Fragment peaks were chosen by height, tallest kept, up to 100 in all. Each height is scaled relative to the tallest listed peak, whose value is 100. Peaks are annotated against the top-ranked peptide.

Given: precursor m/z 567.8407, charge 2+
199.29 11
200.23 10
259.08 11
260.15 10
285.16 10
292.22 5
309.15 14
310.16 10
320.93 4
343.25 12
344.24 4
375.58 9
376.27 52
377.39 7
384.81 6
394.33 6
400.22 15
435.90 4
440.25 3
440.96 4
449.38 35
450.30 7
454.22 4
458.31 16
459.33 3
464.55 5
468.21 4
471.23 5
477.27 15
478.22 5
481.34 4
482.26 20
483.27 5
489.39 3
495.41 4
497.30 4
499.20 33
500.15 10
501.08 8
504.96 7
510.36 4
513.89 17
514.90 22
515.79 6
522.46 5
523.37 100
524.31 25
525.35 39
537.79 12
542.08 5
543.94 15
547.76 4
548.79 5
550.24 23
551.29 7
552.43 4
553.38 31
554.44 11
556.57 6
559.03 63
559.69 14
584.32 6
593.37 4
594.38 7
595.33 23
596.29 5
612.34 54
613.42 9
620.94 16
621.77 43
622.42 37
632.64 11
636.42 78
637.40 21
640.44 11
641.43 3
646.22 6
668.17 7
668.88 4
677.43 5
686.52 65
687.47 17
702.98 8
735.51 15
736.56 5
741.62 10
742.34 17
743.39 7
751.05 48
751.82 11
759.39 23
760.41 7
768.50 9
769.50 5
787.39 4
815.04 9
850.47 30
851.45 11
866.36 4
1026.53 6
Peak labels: y1 +K[TMT6plex] = 376.27, y2 +F = 523.37, y3 +L = 636.42, y4 +V = 735.51, y5 +D = 850.47, b3 +NGL = 285.16, b4 +D = 400.22, b5 +V = 499.20, b6 +L = 612.34, b7 +F = 759.39, b6-18 = 594.38, b6-17 = 595.33, b7-17 = 742.34, a5 = 471.23, a6 = 584.32, b5-17 or y6^2 = 482.26, p-18^2 = 559.03, y1 isotope = 377.39, b5 isotope = 500.15, y2 isotope = 524.31, b6-17 isotope = 596.29, b6 isotope = 613.42, y3 isotope = 637.40, y4 isotope = 736.56, b7-17 isotope = 743.39, b7 isotope = 760.41, y5 isotope = 851.45
Likeliest peptide: NGLDVLFK[TMT6plex]
Probability: 99%
Precursor error: +1.8 ppm; Matched intensity: 44%; Backbone bonds with an ion: 5 of 7; Protein's organism: Homo sapiens

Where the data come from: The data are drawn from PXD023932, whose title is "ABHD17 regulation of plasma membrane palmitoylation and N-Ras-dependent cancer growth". The sample was taken from Homo sapiens. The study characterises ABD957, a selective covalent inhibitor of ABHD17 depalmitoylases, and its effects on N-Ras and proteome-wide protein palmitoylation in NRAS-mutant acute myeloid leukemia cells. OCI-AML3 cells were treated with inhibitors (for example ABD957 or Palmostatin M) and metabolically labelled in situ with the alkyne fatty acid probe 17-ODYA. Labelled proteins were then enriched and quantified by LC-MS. Conditions of this sample: strain: OCI-AML3; material: cells. Proteolysis: trypsin. Fragmentation was done with CID. MS2 resolution: low (0.5 m/z tolerance).